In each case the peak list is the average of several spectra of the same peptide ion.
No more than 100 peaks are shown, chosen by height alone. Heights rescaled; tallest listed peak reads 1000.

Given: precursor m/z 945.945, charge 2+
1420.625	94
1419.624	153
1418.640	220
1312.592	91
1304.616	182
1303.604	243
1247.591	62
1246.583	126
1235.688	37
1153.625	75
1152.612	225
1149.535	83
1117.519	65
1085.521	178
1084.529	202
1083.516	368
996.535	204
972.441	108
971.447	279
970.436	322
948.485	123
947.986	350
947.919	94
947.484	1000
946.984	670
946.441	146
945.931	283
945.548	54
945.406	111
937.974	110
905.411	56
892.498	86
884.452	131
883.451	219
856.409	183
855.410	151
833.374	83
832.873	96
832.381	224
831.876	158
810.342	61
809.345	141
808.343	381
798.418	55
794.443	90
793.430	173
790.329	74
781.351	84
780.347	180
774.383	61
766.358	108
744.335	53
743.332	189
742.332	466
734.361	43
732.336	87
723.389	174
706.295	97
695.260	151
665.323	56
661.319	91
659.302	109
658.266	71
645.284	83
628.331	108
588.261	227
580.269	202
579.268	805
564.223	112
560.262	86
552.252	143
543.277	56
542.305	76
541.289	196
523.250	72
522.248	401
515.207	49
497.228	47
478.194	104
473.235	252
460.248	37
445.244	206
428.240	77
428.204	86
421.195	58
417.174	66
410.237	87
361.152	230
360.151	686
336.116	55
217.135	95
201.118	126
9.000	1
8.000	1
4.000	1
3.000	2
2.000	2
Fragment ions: y4 = 522.248; y5 = 579.268; y6 = 742.332; y7 = 855.410; y8 = 970.436; y9 = 1083.516; y10 = 1246.583; y11 = 1303.604; y12 = 1418.640; y13++ = 766.358; y14++ = 831.876; b3 = 360.151; b4 = 473.235; b5 = 588.261; b6 = 645.284; b7 = 808.343; b10 = 1149.535; b11 = 1312.592; b7-H2O = 790.329; a2 = 201.118; a4 = 445.244; a5 = 560.262; a7 = 780.347; parent++ = 945.931; DGY internal = 336.116; MLDG internal = 417.174; b3 isotope = 361.152; y4 isotope = 523.250; y5 isotope = 580.269; y6 isotope = 743.332; y6 2nd isotope = 744.335; a7 isotope = 781.351; b7 isotope = 809.345; b7 2nd isotope = 810.342; y14++ isotope = 832.381; y14++ 2nd isotope = 832.873; y14++ 3rd isotope = 833.374; parent++ isotope = 946.441; y8 isotope = 971.447; y8 2nd isotope = 972.441; y9 isotope = 1084.529; y9 2nd isotope = 1085.521; y10 isotope = 1247.591; y11 isotope = 1304.616; y12 isotope = 1419.624; y12 2nd isotope = 1420.625
Ranked matches:
  DIMLDGYIDLYGPYDK	very strong
Elemental formula: C87H127N17O28S; Calculated monoisotopic mass: 1889.8757 Da; Explained intensity: 59%

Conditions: This one is from Zea mays. For these spectra the fragmentation method was CID.